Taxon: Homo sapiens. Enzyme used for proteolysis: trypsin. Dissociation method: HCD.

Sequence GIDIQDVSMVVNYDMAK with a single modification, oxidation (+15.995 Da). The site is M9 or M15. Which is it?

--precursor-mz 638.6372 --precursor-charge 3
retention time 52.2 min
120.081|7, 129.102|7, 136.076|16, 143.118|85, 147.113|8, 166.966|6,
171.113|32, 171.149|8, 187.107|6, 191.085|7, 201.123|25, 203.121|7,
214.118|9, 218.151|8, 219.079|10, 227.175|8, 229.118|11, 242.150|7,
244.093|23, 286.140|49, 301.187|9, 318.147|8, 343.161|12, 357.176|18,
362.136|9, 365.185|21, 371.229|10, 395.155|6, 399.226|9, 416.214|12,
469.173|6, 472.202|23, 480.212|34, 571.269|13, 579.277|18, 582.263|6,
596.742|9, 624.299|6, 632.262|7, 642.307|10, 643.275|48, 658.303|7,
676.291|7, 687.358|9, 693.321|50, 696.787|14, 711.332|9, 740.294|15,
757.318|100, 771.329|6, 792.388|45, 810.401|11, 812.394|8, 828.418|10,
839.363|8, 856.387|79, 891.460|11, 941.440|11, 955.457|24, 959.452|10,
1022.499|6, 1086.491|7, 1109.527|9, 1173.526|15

GIDIQDVSMVVNYDM[+15.9949]AK, modified at M15. Checked against y5 at 643.275, y6 at 757.318 and y7 at 856.387: M15 fits, no fit for M9.

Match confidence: very strong, 99%
Peak labels: 757.318 -> y6; 143.118 -> a2; 856.387 -> y7; 693.321 -> y6-CH4SO; 286.140 -> b3; 643.275 -> y5; 792.388 -> y7-CH4SO; 480.212 -> y4; 171.113 -> b2; 201.123 -> y2-NH3; 955.457 -> y8; 244.093 -> internal-QD; 472.202 -> internal-DIQD; 365.185 -> y3; 579.277 -> y5-CH4SO; 357.176 -> internal-DIQ; 136.076 -> imm(Y); 740.294 -> y6-NH3; 1173.526 -> y10; 416.214 -> y4-CH4SO; 343.161 -> internal-QDV; 229.118 -> internal-ID; 810.401 -> b8-H2O; 891.460 -> y8-CH4SO; 941.440 -> b9-H2O; 371.229 -> a4; 642.307 -> b6; 959.452 -> b9; 219.079 -> internal-SM; 301.187 -> y3-CH4SO; 214.118 -> internal-VN; 399.226 -> b4; 1109.527 -> y10-CH4SO; 318.147 -> internal-VSM; 218.151 -> y2; 839.363 -> y7-NH3; 147.113 -> y1; 129.102 -> y1-H2O; 242.150 -> internal-IQ; 1086.491 -> y9; 191.085 -> internal-SM-CO; 187.107 -> internal-VS; 624.299 -> b6-H2O; 1022.499 -> y9-CH4SO